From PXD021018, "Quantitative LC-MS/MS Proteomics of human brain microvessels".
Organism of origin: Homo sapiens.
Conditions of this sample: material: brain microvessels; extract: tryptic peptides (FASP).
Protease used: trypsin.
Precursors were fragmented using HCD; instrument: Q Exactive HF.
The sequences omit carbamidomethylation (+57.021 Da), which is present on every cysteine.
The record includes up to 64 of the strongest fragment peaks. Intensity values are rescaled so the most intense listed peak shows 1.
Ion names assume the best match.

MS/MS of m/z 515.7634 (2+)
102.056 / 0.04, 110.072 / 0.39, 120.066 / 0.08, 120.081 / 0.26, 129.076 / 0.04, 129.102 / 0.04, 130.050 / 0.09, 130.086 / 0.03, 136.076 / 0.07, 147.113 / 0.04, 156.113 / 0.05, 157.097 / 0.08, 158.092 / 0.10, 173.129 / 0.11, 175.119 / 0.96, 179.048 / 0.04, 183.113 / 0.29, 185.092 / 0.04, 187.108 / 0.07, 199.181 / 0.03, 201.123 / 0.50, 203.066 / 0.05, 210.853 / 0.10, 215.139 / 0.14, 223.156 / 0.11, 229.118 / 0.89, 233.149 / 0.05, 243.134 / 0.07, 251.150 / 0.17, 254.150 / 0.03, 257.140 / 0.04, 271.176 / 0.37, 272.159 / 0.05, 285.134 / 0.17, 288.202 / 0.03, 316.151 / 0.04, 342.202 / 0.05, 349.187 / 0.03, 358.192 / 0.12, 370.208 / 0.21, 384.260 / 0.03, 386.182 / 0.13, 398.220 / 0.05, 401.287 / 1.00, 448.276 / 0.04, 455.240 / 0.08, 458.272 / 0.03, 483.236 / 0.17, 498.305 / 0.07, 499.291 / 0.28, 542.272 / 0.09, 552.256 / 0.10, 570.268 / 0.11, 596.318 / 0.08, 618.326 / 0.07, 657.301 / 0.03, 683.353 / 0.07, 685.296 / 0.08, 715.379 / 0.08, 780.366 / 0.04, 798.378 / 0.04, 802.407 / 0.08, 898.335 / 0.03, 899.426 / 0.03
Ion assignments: 102.056 = y1-H2O; 110.072 = immonium H; 120.066 = y1; 120.081 = immonium F; 201.123 = a2; 215.139 = y2-H2O; 229.118 = b2; 233.149 = y2; 316.151 = b3; 349.187 = y6-H2O 2+; 358.192 = y6 2+; 370.208 = y3; 386.182 = internal-TFH; 398.220 = internal-FHL; 483.236 = internal-PTFH; 596.318 = internal-PTFHL; 618.326 = y5; 715.379 = y6; 780.366 = b7-H2O; 798.378 = b7; 802.407 = y7; 899.426 = y8-H2O
Proposed peptide: LDSPTFHLT (very high, 99%)
Formula: C47H71N11O15
Calculated mass: 1029.5131 Da
Error: -0.8 ppm
Bonds covered: 6 of 8
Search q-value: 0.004
From protein: Basal cell adhesion molecule (BCAM, P50895)
Position in protein: 251-259
Neutral mass: 1029.512 Da
Cleavage: one end was not made by the enzyme